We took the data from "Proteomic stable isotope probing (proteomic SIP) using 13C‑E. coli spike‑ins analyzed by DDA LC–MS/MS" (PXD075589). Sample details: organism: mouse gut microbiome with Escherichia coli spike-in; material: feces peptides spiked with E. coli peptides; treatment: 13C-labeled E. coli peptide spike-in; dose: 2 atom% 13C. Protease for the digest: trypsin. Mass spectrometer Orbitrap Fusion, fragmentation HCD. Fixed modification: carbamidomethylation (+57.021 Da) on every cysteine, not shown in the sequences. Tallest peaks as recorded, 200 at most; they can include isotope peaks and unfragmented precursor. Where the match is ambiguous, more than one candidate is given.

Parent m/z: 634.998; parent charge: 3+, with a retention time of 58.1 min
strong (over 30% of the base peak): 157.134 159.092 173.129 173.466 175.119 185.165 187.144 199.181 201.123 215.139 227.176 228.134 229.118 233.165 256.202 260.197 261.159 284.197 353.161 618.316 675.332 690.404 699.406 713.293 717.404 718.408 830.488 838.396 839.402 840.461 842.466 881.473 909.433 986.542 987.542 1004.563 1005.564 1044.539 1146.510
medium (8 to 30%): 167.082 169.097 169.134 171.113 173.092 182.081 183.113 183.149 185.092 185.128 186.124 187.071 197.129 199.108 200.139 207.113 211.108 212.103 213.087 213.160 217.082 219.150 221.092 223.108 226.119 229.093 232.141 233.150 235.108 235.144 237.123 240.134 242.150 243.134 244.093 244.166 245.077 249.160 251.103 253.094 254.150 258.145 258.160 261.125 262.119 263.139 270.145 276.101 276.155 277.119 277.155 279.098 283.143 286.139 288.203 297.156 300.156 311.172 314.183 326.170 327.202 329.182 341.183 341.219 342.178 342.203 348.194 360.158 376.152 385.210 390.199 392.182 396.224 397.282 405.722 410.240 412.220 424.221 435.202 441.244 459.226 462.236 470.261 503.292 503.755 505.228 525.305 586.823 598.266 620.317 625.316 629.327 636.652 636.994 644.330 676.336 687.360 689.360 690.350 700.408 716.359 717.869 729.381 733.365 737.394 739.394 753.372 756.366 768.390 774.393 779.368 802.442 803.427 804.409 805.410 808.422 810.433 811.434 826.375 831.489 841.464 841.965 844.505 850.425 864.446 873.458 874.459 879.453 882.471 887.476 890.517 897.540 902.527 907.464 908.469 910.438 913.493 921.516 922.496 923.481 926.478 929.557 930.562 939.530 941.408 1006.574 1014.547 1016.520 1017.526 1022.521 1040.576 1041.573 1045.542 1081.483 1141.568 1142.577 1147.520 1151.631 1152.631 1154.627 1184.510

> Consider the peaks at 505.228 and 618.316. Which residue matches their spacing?
The interval measures 113.088 and matches leucine or isoleucine (L/I), residue mass 113.084.

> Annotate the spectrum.
276.155 [y2], 390.199 [y3], 505.228 [y4], 618.316 [y5], 675.332 [y6], 838.396 [y7], 909.433 [y8], 1022.521 [y9], 227.176 [b2], 341.219 [b3], 470.261 [b4], 739.394 [b7], 810.433 [b8], 881.473 [b9], 258.145 [y2-H2O], 864.446 [b9-NH3], 199.181 [a2], 629.327 [parent-NH3^3], 676.336 [y6 M+1], 811.434 [b8 M+1], 839.402 [y7 M+1], 882.471 [b9 M+1], 910.438 [y8 M+1]

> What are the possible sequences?
IINEPTAAALAYGLDNEK
ID confidence: secure